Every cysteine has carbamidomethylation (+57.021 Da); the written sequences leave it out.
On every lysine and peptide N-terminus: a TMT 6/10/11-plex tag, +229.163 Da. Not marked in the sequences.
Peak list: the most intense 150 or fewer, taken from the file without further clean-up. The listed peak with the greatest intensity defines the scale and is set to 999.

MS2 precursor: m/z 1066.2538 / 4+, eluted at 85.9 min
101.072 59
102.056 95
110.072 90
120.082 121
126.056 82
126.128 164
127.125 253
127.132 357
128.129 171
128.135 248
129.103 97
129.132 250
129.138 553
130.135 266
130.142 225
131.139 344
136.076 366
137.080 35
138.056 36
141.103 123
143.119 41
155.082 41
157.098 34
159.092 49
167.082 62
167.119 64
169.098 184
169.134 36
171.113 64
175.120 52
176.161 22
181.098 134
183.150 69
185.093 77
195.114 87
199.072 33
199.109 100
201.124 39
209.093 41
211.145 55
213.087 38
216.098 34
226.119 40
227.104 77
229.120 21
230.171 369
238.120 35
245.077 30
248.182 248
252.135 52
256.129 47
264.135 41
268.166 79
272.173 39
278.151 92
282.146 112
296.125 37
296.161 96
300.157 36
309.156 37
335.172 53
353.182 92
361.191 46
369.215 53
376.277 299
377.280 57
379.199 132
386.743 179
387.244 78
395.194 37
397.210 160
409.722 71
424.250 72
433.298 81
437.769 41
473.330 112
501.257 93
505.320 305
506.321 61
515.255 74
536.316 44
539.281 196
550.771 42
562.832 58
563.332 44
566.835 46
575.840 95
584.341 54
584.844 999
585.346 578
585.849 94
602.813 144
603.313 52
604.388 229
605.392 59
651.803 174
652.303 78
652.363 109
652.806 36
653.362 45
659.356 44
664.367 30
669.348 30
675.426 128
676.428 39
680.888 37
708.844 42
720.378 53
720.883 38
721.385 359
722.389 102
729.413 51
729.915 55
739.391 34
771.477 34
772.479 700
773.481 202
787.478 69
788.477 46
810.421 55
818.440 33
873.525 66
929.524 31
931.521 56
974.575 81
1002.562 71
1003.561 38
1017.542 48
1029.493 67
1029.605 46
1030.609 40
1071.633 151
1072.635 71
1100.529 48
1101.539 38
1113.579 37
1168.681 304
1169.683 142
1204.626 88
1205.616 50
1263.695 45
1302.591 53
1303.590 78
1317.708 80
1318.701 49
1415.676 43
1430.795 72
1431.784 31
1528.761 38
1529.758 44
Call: GHDLS(ph)PLASDILT(ph)NTSGSMDEGDDYLPPTTPAVEK
Est. probability: 0.30
Next best: GHDLS(ph)PLASDILTNTS(ph)GSMDEGDDYLPPTTPAVEK [0.25]; GHDLS(ph)PLASDILTNTSGS(ph)MDEGDDYLPPTTPAVEK [0.20]; GHDLS(ph)PLASDILTNT(ph)SGSMDEGDDYLPPTTPAVEK [0.20]
From protein: Microtubule-associated protein 2 (Map2, P20357)
Measured neutral mass: 4260.986 Da
Peak assignments for the leading candidate: 376.277 (y1 +K) | 505.320 (y2 +E) | 604.388 (y3 +V) | 675.426 (y4 +A) | 772.479 (y5 +P) | 386.743 (y5++) | 873.525 (y6 +T) | 974.575 (y7 +T) | 1071.633 (y8 +P) | 536.316 (y8++) | 1168.681 (y9 +P) | 584.844 (y9++) | 424.250 (b2 +GH) | 539.281 (b3 +D) | 652.363 (b4 +L) | 1029.493 (b7 +S(ph)PL) | 515.255 (b7++) | 1100.529 (b8 +A) | 550.771 (b8++) | 1302.591 (b10 +SD) | 651.803 (b10++) | 1415.676 (b11 +I) | 1528.761 (b12 +L) | 575.840 (y9-H2O++) | 721.385 (b5-H3PO4) | 361.191 (b5-H3PO4++) | 818.440 (b6-H3PO4) | 409.722 (b6-H3PO4++) | 931.521 (b7-H3PO4) | 1002.562 (b8-H3PO4) | 1204.626 (b10-H3PO4) | 602.813 (b10-H3PO4++) | 1317.708 (b11-H3PO4) | 659.356 (b11-H3PO4++) | 1430.795 (b12-H3PO4) | 141.103 (int(PA-CO)) | 143.119 (int(AV-CO)) | 167.119 (int(PP-CO)) | 169.098 (int(PA)) | 171.113 (int(AV)) | 181.098 (int(PT-H2O)) | 183.150 (int(PL-CO)) | 195.114 (int(PP)) | 199.109 (int(PT)) | 201.124 (int(DL-CO)) | 211.145 (int(PL)) | 216.098 (int(NT)) | 229.120 (int(DL)) | 245.077 (int(DE)) | 268.166 (int(PAV)) | 278.151 (int(PPT-H2O)) | 282.146 (int(PTT-H2O)) | 296.161 (int(PPT)) | 300.157 (int(PTT)) | 369.215 (int(PLAS)) | 397.210 (int(PPTT)) | 102.056 (imm(E)) | 110.072 (imm(H)) | 136.076 (imm(Y)) | 230.171 (intact tag) | 126.128 (reporter ion) | 127.125 (reporter ion) | 127.132 (reporter ion) | 128.129 (reporter ion) | 128.135 (reporter ion) | 129.132 (reporter ion) | 129.138 (reporter ion) | 130.135 (reporter ion) | 130.142 (reporter ion) | 131.139 (reporter ion) | 137.080 (imm(Y) isotope) | 377.280 (y1 isotope) | 387.244 (y5++ isotope) | 506.321 (y2 isotope) | 585.346 (y9++ isotope) | 585.849 (y9++ 2nd isotope) | 603.313 (b10-H3PO4++ isotope) | 605.392 (y3 isotope) | 652.303 (b10++ isotope) | 652.806 (b10++ 2nd isotope) | 653.362 (b4 isotope) | 676.428 (y4 isotope) | 722.389 (b5-H3PO4 isotope) | 773.481 (y5 isotope) | 1003.561 (b8-H3PO4 isotope) | 1072.635 (y8 isotope) | 1101.539 (b8 isotope) | 1169.683 (y9 isotope) | 1303.590 (b10 isotope) | 1318.701 (b11-H3PO4 isotope) | 1529.758 (b12 isotope)

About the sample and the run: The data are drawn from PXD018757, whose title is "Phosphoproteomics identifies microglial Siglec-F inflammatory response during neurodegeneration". Biological source: Mus musculus. Experimental condition: method: TMT labelled, phosphopeptide enrichment, LC-MS/MS. The proteins were cleaved with trypsin. MS/MS fragmentation: HCD.